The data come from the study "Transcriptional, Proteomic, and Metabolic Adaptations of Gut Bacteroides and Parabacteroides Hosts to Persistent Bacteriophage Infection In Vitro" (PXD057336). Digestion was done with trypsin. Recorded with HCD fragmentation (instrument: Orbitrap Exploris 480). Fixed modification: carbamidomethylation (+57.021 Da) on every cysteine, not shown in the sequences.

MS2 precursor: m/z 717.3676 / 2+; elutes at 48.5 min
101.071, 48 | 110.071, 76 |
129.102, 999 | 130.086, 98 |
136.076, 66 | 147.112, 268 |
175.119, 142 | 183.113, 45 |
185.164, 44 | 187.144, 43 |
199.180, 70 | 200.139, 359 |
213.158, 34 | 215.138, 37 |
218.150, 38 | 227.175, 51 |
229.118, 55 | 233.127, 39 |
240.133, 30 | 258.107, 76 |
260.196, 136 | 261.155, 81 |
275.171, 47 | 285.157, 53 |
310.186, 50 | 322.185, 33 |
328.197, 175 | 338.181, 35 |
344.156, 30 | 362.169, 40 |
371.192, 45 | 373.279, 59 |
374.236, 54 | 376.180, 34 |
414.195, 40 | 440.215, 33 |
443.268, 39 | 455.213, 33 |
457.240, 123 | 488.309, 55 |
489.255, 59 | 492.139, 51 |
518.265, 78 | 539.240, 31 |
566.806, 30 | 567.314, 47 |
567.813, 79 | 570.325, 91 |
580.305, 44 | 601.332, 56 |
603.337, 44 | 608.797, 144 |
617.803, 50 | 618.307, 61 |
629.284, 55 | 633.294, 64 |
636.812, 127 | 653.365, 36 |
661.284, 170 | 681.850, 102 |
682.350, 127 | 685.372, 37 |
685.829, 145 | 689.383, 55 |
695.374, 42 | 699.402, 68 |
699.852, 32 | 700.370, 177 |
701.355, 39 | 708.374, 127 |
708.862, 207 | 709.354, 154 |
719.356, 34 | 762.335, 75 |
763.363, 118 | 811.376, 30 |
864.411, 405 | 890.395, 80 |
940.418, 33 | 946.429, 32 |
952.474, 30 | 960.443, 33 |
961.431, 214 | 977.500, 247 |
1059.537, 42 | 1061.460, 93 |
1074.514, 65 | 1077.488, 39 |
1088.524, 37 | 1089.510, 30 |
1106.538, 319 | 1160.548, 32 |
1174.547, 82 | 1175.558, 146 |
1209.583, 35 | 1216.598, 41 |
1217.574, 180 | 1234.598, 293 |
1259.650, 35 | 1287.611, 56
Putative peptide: AKQEITCDDILK
Probability: 0.95
Modified residues: only the fixed ones | Precursor error: -1.8 ppm | Share of listed intensity explained: 62% | Cleavages seen: 11 of 11
Ion assignments: 147.11 y1, 260.20 y2, 373.28 y3, 488.31 y4, 603.34 y5, 763.36 y6, 864.41 y7, 977.50 y8, 489.26 y8 2+, 1106.54 y9, 1234.60 y10, 617.80 y10 2+, 681.85 y11 2+, 200.14 b2, 328.20 b3, 457.24 b4, 570.33 b5, 946.43 b8, 1061.46 b9, 1174.55 b10, 1287.61 b11, 129.10 y1-H2O, 130.09 y1-NH3, 1088.52 y9-H2O, 1089.51 y9-NH3, 1216.60 y10-H2O, 1217.57 y10-NH3, 608.80 y10-H2O 2+, 183.11 b2-NH3, 310.19 b3-H2O, 440.22 b4-NH3, 653.37 b6-H2O, 708.86 p-NH3 2+, 187.14 internal IT-CO, 199.18 internal IL-CO, 215.14 internal IT, 227.18 internal IL, 229.12 internal DI, 258.11 internal QE, 371.19 internal QEI, 492.14 internal TCDD, 101.07 imm(Q), 618.31 y10 2+ M+1, 682.35 y11 2+ M+1